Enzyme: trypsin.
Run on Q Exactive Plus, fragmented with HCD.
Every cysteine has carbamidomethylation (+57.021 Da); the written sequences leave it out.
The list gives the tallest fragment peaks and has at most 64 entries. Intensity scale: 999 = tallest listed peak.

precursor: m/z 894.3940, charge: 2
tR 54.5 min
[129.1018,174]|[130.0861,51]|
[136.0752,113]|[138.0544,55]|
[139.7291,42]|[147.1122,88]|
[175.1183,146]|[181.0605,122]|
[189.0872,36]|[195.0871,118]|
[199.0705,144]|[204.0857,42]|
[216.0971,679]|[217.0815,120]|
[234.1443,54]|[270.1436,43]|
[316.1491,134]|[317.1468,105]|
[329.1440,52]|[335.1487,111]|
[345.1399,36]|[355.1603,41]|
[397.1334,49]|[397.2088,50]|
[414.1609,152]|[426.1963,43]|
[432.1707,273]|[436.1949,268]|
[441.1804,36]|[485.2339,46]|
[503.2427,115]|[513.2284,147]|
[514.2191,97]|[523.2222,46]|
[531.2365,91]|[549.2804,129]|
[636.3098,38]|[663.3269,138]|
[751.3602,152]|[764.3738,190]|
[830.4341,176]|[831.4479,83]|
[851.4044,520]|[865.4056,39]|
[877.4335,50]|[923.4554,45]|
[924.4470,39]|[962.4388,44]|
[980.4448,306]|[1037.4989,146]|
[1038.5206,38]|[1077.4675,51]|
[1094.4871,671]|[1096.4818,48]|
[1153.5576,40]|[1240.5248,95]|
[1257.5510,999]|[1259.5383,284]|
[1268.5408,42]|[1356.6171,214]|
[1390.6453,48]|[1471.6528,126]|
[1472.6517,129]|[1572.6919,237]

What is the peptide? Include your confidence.
SQTDVYNESTNLTCR, probability 99%

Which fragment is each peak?
175.12 → y(1)
335.15 → y(2)
436.19 → y(3)
549.28 → y(4)
663.33 → y(5)
764.37 → y(6)
851.40 → y(7)
980.44 → y(8)
1094.49 → y(9)
1257.55 → y(10)
1356.62 → y(11)
1471.65 → y(12)
1572.69 → y(13)
216.10 → b(2)
317.15 → b(3)
432.17 → b(4)
531.24 → b(5)
962.44 → y(8)-H2O
1077.47 → y(9)-NH3
1240.52 → y(10)-NH3
199.07 → b(2)-NH3
414.16 → b(4)-H2O
513.23 → b(5)-H2O
503.24 → a(5)
189.09 → int(ST)
217.08 → int(TD)
316.15 → int(TDV)
345.14 → int(QTD)
136.08 → imm Y
1472.65 → y(12) isotope
Looks chimeric with: HGAGAEISTVNPEQYSK (2+), giving y(1) 147.11, b(2) 195.09, y(2) 234.14, y(3) 397.21, b(6) 523.22, b(7) 636.31, y(6) 751.36, y(7) 865.41, b(10) 923.46, b(11) 1037.50